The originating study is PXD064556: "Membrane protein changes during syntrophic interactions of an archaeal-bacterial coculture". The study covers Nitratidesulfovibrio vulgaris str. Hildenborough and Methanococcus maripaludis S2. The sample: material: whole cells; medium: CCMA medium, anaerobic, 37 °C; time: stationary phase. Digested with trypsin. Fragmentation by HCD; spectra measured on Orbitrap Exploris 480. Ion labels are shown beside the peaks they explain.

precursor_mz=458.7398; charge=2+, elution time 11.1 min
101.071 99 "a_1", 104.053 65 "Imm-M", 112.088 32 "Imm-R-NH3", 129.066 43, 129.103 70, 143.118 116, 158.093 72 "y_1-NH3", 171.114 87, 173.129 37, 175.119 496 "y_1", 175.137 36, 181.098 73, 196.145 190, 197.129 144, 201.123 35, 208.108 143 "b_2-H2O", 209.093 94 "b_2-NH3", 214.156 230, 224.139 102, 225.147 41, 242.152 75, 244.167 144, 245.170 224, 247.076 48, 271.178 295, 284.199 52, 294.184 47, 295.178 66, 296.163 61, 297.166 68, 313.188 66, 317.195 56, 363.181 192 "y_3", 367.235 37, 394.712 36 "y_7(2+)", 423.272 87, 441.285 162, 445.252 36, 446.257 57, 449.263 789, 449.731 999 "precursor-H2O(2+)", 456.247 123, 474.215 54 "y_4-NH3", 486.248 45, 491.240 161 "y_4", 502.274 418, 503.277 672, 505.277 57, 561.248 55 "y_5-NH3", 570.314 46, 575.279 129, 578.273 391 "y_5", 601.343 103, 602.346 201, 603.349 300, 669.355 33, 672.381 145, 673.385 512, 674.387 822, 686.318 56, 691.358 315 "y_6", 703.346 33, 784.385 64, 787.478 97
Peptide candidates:
* QPLSQGMR - 0.99
Modified residues: none; Monoisotopic mass: 915.4596 Da; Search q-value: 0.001; Taxon: Nitratidesulfovibrio vulgaris
Probable co-eluting peptide: QLAVGQAAR, 2+, precursor 457.27. Ions: b_2 242.15, b_3 313.19, y_3 317.20, y_4 445.25, y_5 502.27, y_6 601.34, y_7 672.38